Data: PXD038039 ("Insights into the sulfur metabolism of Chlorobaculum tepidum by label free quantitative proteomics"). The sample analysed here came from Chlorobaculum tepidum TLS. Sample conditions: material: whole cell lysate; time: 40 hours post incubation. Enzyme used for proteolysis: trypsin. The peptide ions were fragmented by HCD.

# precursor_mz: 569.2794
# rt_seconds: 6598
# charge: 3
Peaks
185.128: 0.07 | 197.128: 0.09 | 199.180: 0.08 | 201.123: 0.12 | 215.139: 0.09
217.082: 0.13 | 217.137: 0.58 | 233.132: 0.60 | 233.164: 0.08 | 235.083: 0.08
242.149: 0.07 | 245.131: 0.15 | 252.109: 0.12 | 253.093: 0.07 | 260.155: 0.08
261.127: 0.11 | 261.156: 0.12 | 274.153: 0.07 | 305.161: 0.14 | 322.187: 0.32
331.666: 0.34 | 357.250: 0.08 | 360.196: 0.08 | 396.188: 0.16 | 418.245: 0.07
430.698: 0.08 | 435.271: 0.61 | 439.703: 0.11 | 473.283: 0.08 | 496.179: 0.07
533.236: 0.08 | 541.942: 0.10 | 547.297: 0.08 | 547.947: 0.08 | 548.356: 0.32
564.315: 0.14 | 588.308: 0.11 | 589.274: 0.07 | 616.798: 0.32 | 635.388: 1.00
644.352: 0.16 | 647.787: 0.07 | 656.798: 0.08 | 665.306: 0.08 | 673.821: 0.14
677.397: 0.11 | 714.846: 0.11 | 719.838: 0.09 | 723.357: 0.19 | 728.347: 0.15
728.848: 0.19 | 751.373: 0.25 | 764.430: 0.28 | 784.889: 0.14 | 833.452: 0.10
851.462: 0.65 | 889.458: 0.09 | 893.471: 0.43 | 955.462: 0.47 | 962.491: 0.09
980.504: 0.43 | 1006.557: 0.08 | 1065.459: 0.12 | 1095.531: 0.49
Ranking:
1. M(+15.99)LVNHDESESLLFR, high, 99%
Formula: C73H116N20O25S | Monoisotopic mass: 1704.8141 Da | Error: +1.3 ppm | Bonds covered: 11 of 13 | Organism: Chlorobaculum tepidum | Precursor neutral mass: 1704.816 Da | Residues the ladder does not order: M1-L2, F13-R14
Fragment ions: b2-CH4SO 197.128 | int. SL 201.123 | int. ES 217.082 | a2 233.132 | int. NH 252.109 | int. HD 253.093 | b2 261.127 | y2-NH3 305.161 | y2 322.187 | b3 360.196 | y3-NH3 418.245 | y3 435.271 | int. NHDE 496.179 | b5-CH4SO 547.297 | parent-CH4SO+++ 547.947 | y4 548.356 | y10++ 616.798 | y5 635.388 | y11-NH3++ 665.306 | y11++ 673.821 | y12-NH3++ 714.846 | y12++ 723.357 | y6 764.430 | y7-H2O 833.452 | y7 851.462 | y8-H2O 962.491 | y8 980.504 | y9 1095.531